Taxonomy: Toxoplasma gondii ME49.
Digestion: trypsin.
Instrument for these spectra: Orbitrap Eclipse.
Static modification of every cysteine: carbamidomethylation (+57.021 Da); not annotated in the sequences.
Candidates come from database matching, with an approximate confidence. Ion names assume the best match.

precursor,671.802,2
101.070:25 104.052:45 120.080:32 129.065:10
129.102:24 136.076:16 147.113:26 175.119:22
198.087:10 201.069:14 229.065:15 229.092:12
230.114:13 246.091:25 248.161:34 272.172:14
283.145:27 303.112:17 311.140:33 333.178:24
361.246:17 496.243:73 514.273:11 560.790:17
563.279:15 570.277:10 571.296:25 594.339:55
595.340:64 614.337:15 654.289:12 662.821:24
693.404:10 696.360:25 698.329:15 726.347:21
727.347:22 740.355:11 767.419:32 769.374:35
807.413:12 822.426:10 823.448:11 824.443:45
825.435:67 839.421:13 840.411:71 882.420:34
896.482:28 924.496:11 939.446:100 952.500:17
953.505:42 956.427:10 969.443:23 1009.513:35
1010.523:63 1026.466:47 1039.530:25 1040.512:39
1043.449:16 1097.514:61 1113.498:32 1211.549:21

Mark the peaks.
939.446 (y9), 496.243 (y4), 1097.514 (y11), 104.052 (immonium M), 882.420 (y8), 147.113 (y1), 246.091 (b2), 696.360 (y6), 129.102 (y1-H2O), 333.178 (y3), 1211.549 (y12), 303.112 (b3), 136.076 (immonium Y), 229.065 (b2-NH3)

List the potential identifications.
MNGTGGESIYGEK
Certainty: 0.99
Likely interfering peptide: AGTSGEAAQYMTR (2+, m/z 671.80): 129.065 (b2), 175.119 (y1), 230.114 (b3), 698.329 (y5), 969.443 (y8), 1026.466 (y9), 1113.498 (y10)